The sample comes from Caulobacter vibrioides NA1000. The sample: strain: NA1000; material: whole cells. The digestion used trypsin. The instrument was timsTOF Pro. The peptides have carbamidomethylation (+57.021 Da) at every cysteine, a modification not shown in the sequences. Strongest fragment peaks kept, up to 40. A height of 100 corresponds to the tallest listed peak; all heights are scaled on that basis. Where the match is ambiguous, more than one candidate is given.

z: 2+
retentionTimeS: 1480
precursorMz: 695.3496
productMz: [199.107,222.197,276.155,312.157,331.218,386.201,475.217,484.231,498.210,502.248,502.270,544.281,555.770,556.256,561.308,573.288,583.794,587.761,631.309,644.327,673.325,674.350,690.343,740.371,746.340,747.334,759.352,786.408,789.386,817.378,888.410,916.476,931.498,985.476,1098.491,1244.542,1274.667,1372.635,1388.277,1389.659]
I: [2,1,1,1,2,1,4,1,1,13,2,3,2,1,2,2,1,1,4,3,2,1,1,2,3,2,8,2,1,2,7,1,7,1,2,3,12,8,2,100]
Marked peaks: {"331.218": "y2 +RR", "561.308": "y4 +TE", "690.343": "y5 +E", "931.498": "y7 +QI", "1274.667": "y10 +ITE", "544.281": "y4-NH3", "673.325": "y5-NH3", "786.408": "y6-NH3", "312.157": "b3-H2O"}
Suggested sequence: DITEQIETERR
Assignment confidence: fairly high, 90%
Modified residues: none | Chemical formula: C56H96N18O23 | Calculated monoisotopic mass: 1388.6896 Da | Matched intensity: 15% | Bonds covered: 5 of 10 | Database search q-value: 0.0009 | Taxon: Caulobacter vibrioides | Residues whose order the peaks leave open: I2-E4, Q5-I6, T8-E9